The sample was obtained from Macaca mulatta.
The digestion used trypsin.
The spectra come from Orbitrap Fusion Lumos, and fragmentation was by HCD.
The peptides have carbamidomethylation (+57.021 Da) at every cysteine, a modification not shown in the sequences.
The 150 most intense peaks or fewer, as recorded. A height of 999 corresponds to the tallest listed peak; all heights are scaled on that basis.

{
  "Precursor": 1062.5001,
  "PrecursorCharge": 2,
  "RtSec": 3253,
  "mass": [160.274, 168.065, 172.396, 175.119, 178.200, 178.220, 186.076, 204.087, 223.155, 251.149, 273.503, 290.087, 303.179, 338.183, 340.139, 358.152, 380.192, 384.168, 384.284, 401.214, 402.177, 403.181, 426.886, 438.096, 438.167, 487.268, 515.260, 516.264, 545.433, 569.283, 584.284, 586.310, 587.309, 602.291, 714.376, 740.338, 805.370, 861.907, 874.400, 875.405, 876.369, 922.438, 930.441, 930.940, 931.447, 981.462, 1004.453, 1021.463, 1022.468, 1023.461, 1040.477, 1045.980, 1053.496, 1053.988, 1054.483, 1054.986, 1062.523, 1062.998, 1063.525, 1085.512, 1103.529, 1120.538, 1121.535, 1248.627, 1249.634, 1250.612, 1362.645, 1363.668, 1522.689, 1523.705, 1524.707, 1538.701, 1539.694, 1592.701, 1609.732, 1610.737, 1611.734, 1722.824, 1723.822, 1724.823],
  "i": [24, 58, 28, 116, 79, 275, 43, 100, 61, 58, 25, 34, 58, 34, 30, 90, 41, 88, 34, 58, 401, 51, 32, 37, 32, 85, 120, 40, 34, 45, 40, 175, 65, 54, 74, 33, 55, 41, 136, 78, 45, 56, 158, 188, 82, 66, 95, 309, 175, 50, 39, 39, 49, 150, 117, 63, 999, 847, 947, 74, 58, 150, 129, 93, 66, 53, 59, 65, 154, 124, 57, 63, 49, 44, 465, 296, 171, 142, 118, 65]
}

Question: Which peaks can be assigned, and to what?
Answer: 1609.732 is y12; 402.177 is b3; 1021.463 is y7; 1610.737 is y12 M+1; 930.940 is y14 2+ M+1; 586.310 is y4; 1022.468 is y7 M+1; 1611.734 is y12 M+2; 930.441 is y14 2+; 1522.689 is y11; 1120.538 is y8; 1053.988 is parent-NH3 2+; 1722.824 is y13; 874.400 is y6; 1121.535 is y8 M+1; 1523.705 is y11 M+1; 515.260 is b4; 1723.822 is y13 M+1; 1054.483 is parent-NH3 2+ M+1; 175.119 is y1; 1004.453 is b8; 1248.627 is y9; 384.168 is b3-H2O; 487.268 is a4; 931.447 is y14 2+ M+2; 875.405 is y6 M+1; 714.376 is y5; 1085.512 is b9-H2O; 1249.634 is y9 M+1; 1724.823 is y13 M+2; 587.309 is y4 M+1; 1054.986 is parent-NH3 2+ M+2; 1538.701 is b12; 223.155 is HL-CO internal; 1103.529 is b9; 303.179 is y2; 251.149 is HL internal; 1524.707 is y11 M+2; 805.370 is y12 2+; 602.291 is b5; 1250.612 is b10; 403.181 is b3 M+1; 1539.694 is b12 M+1; 1053.496 is parent-H2O 2+; 569.283 is y4-NH3; 876.369 is b7; 1592.701 is y12-NH3; 861.907 is y13 2+; 516.264 is b4 M+1; 584.284 is b5-H2O; 338.183 is HLS internal

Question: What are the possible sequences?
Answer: YTHLSCNKVFCQPWQR 99%

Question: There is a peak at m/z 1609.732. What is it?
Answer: It is y12 at m/z 1609.732: the last 12 residues (SCNKVFCQPWQR), charge 1+.

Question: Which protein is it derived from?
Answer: Group XIIA secretory phospholipase A2 (CFI, F7HTT9), residues 38 to 53; it is shared, with other genes numbering 1.

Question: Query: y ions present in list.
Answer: y1, y2, y4, y5, y6, y7, y8, y9, y11, y12, y13 and y14.